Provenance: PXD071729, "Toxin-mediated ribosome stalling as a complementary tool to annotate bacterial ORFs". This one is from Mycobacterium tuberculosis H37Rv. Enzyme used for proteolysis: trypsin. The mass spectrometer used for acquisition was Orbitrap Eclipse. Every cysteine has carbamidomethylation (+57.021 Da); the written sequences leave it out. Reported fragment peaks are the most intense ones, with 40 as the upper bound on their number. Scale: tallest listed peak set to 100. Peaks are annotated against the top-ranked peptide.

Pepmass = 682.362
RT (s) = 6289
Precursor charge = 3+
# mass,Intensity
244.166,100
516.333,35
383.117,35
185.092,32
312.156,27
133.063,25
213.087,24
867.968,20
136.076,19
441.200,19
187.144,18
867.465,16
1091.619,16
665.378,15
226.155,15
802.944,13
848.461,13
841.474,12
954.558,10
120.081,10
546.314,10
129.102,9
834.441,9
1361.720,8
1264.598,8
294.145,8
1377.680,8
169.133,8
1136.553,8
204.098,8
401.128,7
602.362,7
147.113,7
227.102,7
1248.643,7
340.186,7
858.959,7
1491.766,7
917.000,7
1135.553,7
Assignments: {"y1": 147.11, "y2": 244.17, "y8": 841.47, "y9": 954.56, "y10": 1091.62, "y10++": 546.31, "y14++": 802.94, "y15++": 867.47, "y16++": 917.00, "b2": 213.09, "b3": 312.16, "b4": 441.20, "y1-H2O": 129.10, "y2-H2O": 226.16, "y15-NH3++": 858.96, "b3-H2O": 294.15, "a2": 185.09, "y15++ M+1": 867.97}
Best match: DPVEWDIVHIDGAQLIPK
Estimated probability: 90%
Also possible: none close
Theoretical neutral mass: 2044.0629 Da
Cleavages seen: 8 of 17
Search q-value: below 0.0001
Neutral mass: 2044.064 Da
Order not fixed by the main ion series: D1-P2, W5-V8, D11-I16